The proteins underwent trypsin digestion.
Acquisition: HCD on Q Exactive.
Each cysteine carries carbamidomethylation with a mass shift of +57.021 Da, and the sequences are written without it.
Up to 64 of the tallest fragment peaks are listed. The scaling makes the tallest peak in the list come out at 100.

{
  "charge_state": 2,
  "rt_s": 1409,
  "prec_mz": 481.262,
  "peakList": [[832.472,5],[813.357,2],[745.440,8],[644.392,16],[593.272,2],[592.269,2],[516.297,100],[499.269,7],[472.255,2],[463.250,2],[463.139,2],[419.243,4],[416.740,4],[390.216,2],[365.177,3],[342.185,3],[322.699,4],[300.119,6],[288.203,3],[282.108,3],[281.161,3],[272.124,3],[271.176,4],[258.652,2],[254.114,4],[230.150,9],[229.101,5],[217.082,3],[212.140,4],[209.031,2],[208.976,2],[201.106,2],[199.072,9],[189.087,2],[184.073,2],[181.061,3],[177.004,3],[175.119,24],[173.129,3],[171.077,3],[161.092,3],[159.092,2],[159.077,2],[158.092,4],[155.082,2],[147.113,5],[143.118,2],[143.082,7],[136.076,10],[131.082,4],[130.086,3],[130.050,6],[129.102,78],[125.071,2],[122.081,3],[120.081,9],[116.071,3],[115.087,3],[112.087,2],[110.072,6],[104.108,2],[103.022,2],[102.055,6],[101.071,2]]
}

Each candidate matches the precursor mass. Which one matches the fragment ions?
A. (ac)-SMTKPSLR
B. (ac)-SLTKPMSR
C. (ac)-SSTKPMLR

Select C ((ac)-SSTKPMLR). For the b and y ions, the match counts are 5 for A, 4 for B and 12 for C.

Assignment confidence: 0.99
Peak labels:
102.055: a(1)
112.087: imm(R-NH3)
130.050: b(1)
158.092: y(1)-NH3
175.119: y(1)
189.087: a(2)
199.072: b(2)-H2O
201.106: internal-PM-CO
212.140: internal-TK-H2O
217.082: b(2)
229.101: internal-PM
230.150: internal-TK
258.652: y(4)++
271.176: y(2)-NH3
288.203: y(2)
300.119: b(3)-H2O
322.699: y(5)++
342.185: internal-PML
416.740: y(7)++
419.243: y(3)
472.255: precursor-H2O++
499.269: y(4)-NH3
516.297: y(4)
644.392: y(5)
745.440: y(6)
832.472: y(7)